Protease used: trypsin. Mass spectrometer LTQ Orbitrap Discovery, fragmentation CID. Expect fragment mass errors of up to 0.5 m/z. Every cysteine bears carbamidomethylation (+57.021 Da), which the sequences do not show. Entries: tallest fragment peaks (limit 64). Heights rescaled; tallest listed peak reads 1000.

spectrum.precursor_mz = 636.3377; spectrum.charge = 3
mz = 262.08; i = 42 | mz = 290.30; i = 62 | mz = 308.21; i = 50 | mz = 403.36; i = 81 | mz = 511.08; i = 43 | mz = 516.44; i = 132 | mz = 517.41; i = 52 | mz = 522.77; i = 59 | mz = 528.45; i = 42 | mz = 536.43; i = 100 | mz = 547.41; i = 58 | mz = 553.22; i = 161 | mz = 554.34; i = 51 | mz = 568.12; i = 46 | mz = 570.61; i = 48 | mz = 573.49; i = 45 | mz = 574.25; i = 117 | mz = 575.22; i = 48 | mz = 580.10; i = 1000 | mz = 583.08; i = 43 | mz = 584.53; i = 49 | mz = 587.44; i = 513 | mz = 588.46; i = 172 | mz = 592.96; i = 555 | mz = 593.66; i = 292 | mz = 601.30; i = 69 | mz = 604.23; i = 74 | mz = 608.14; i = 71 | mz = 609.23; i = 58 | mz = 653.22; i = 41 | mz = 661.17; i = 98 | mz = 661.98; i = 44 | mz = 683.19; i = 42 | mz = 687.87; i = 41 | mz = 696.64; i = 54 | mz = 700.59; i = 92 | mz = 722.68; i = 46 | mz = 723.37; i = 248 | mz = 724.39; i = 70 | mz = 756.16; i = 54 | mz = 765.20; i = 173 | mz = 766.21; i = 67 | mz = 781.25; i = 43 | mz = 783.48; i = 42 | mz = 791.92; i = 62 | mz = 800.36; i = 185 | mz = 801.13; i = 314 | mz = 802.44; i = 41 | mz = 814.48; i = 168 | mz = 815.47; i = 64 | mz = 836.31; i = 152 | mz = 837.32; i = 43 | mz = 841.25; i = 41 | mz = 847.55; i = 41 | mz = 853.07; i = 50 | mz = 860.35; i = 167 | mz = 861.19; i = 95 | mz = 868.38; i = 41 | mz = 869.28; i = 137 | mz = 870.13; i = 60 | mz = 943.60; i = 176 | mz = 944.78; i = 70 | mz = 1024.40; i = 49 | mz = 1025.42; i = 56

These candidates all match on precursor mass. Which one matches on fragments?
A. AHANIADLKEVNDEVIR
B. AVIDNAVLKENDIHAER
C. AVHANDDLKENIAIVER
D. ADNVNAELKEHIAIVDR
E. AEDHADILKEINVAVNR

C: AVHANDDLKENIAIVER.

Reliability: confident
Peak identities:
- b3-H2O, 290.30
- b3, 308.21
- y3, 403.36
- y4, 516.44
- y4 13C, 517.41
- y9(2+), 536.43
- b10(2+), 547.41
- y15(3+), 580.10
- y5, 587.44
- y5 13C, 588.46
- y10(2+), 592.96
- b12(2+), 661.17
- b13(2+), 696.64
- y6, 700.59
- b7, 723.37
- b7 13C, 724.39
- y13(2+), 765.20
- y14(2+), 800.36
- y7, 814.48
- y7 13C, 815.47
- b8, 836.31
- b8 13C, 837.32
- y15(2+), 869.28
- y8, 943.60
- y8 13C, 944.78